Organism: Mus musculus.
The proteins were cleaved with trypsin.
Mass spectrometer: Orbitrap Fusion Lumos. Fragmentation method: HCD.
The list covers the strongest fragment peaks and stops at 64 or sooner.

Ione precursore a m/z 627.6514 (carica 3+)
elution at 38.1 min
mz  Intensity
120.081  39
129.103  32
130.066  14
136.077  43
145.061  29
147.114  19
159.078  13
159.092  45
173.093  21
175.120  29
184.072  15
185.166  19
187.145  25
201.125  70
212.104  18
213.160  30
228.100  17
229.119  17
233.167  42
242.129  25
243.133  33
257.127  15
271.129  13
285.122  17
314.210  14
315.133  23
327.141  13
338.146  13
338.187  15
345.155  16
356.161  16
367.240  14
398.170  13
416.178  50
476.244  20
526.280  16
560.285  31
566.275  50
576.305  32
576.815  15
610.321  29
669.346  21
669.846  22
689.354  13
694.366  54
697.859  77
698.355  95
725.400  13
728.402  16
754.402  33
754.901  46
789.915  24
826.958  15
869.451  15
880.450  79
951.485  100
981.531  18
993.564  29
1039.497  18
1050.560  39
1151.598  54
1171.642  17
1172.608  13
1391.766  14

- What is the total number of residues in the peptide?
  Its length is 17 residues.

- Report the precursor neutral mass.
  By the relation M = (m/z − 1.00728) × 3, M is 1879.932 Da.

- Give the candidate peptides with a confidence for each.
  1. GSGTALGWTVAWKNNYR: 99%

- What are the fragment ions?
  175.120 [y1]; 338.187 [y2]; 566.275 [y4]; 694.366 [y5]; 880.450 [y6]; 951.485 [y7]; 476.244 [y7(2+)]; 1050.560 [y8]; 1151.598 [y9]; 576.305 [y9(2+)]; 669.346 [y10(2+)]; 697.859 [y11(2+)]; 754.402 [y12(2+)]; 789.915 [y13(2+)]; 145.061 [b2]; 689.354 [y11-NH3(2+)]; 184.072 [b3-H2O]; 285.122 [b4-H2O]; 356.161 [b5-H2O]; 159.078 [GT internal]; 173.093 [TA internal]; 201.125 [TV internal]; 345.155 [GWT internal]; 136.077 [imm(Y)]; 159.092 [imm(W)]; 669.846 [y10(2+) isotope]; 698.355 [y11(2+) isotope]; 754.901 [y12(2+) isotope]

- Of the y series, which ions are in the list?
  y1, y2, y4, y5, y6, y7, y8, y9, y10, y11, y12 and y13.

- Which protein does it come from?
  Streptavidin (P22629, Streptomyces avidinii), residues 92 to 108.

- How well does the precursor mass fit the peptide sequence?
  Computed m/z 627.6516, giving -0.3 ppm error.